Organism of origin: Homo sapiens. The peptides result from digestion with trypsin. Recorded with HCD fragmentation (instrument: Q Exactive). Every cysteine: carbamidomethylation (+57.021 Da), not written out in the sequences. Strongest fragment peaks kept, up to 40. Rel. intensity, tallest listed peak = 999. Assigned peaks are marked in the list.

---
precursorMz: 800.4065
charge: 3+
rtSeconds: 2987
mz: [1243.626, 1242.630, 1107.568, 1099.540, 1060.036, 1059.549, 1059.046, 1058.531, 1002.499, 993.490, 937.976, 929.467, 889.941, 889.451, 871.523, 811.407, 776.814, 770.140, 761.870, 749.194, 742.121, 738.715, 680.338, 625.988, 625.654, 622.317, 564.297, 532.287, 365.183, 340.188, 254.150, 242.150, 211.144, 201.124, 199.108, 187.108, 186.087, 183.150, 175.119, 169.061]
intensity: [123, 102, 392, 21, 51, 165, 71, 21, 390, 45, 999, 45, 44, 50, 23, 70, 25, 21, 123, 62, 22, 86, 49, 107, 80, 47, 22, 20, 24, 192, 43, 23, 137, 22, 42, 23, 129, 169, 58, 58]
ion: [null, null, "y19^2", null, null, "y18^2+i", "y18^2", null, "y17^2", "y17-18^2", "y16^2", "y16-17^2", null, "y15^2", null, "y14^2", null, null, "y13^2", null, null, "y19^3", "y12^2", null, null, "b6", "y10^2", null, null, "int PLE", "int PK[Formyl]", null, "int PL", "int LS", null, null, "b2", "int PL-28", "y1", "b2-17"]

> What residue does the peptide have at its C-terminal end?
Arginine, i.e. R.

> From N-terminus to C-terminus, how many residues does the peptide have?
The peptide has 21 residues.

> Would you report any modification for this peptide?
Yes. To report: formylation on K7.

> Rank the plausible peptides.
{"GQPLEPK[Formyl]VYTMGPPREELSSR": 0.90}